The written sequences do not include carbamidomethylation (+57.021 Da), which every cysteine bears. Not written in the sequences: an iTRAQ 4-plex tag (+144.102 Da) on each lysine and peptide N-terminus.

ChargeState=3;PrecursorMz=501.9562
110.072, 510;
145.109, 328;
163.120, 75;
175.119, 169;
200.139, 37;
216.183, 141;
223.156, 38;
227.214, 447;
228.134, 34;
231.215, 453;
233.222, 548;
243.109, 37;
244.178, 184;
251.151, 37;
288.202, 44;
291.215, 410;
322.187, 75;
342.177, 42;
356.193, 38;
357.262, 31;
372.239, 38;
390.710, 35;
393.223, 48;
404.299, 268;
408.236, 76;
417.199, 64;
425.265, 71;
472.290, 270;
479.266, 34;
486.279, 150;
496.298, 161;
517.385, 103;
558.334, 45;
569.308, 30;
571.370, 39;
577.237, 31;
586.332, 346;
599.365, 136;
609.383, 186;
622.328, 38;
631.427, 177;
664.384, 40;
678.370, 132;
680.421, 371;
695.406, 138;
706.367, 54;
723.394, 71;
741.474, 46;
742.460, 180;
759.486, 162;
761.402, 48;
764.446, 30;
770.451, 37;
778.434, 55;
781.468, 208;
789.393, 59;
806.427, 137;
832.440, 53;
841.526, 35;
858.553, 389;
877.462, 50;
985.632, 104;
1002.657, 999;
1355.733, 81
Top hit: VLDNHTALAHIR
How sure: 99%
Close rivals: none found
Mods: only the fixed ones | Cleavages seen: 11 of 11 | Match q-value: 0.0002 | Protein match: S-adenosylmethionine:tRNA ribosyltransferase-isomerase (queA, Q5FAH3) | Protein's organism: Neisseria gonorrhoeae | Order not fixed by the main ion series: none
Assigned peaks: y1 = 175.119, y2 = 288.202, y3 = 425.265, y4 = 496.298, y5 = 609.383, y6 = 680.421, y7 = 781.468, b1 = 244.178, b2 = 357.262, b3 = 472.290, b4 = 586.332, b5 = 723.394, y3-NH3 = 408.236, y7-NH3 = 764.446, y11-NH3(2+) = 622.328, b4-NH3 = 569.308, b5-NH3 = 706.367, b6-H2O = 806.427, b7-H2O = 877.462, a1 = 216.183, a4 = 558.334, int(LAH) = 322.187, int(ALAH) = 393.223, Imm-H = 110.072, cleaved tag = 145.109

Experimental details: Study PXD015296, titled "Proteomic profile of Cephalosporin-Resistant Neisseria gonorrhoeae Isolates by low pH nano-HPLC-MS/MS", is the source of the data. Taxon: Neisseria gonorrhoeae. The sample: material: cells; medium: GC agar; time: 20 h growth; extract: whole-cell lysate, tryptic peptides; itraq channels: reference strain ATCC 49226 (114) and three cephalosporin-resistant clinical isolates (115, 116, 117). The protease used was trypsin. Mass spectrometer used: Q Exactive.